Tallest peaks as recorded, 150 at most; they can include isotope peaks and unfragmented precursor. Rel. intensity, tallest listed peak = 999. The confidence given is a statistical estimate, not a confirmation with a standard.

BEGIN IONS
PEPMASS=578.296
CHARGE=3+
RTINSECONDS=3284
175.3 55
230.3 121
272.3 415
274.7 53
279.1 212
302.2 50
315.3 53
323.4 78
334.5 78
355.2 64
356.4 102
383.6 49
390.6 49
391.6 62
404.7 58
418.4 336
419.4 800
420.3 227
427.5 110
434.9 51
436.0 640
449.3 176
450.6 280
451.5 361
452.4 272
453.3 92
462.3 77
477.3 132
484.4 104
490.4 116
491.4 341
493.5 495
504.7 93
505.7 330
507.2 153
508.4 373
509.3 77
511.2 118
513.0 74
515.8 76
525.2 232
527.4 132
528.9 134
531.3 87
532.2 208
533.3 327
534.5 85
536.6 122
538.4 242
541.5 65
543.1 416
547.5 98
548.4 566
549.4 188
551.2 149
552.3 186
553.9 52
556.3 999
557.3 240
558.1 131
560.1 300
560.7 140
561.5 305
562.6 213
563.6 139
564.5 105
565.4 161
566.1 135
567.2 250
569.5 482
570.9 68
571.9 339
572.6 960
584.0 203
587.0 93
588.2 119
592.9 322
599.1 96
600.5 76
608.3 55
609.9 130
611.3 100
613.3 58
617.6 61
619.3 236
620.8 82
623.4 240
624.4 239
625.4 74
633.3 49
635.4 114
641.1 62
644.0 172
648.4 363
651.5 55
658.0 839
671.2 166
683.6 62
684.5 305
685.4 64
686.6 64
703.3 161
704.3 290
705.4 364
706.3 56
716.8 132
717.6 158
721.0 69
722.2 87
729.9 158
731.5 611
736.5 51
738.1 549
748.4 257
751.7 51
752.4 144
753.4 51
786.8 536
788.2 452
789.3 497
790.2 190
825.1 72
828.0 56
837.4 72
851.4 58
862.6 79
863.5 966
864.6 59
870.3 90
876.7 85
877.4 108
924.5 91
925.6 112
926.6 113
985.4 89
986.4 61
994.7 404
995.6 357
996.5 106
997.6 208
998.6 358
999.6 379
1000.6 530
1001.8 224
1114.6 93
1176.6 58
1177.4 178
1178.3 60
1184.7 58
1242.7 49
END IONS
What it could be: {"(tmtpro)-SVQEDWQHFPR": 0.99}
Chemical formula: C72[13C]7H114N20[15N]2O22
Theoretical neutral mass: 1731.8654 Da
Explained intensity: 29%
Bond coverage: 9 of 10
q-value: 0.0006
Protein match: Rho guanine nucleotide exchange factor 12 (ARHGEF12, Q9NZN5)
Location: 1273-1283
Taxon: Homo sapiens
Precursor neutral mass: 1731.866 Da
Residues whose order the peaks leave open: S1-V2
Peak annotations:
175.3 → y1
272.3 → y2
419.4 → y3
420.3 → y3 M+1
436.0 → y6 2+
491.4 → b2
493.5 → y7 2+
556.3 → y4
557.3 → y4 M+1
572.6 → prec-H2O 3+
619.3 → b3
658.0 → b8 2+
684.5 → y5
685.4 → y5 M+1
731.5 → b9 2+
748.4 → b4
863.5 → b5
864.6 → b5 M+1
870.3 → y6
985.4 → y7
986.4 → y7 M+1
1114.6 → y8
1242.7 → y9

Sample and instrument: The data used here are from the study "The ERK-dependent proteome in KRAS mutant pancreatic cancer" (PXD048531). In terms of species, the sample is from Homo sapiens. Urea lysis, reduction/alkylation, LysC/trypsin digestion, TMTpro 16-plex labelling, high-pH RP fractionation (24 proteome fractions; Fe-NTA then TiO2 phosphoenrichment), nanoLC C18 120 min on Orbitrap Fusion Lumos, SPS-MS3 for proteome, HCD MS2 for phosphoproteome. Conditions of this sample: material: cultured cells; health: pancreatic ductal adenocarcinoma (KRAS mutant); extract: total peptides (global proteome); multiplexed conditions: SCH772984 1 uM vs vehicle (DMSO), 1 h and 24 h; fraction: 15. The enzyme used for digestion was trypsin. Measured on Orbitrap Fusion Lumos (CID). Fragments were measured at unit resolution, so match them within 0.5 m/z.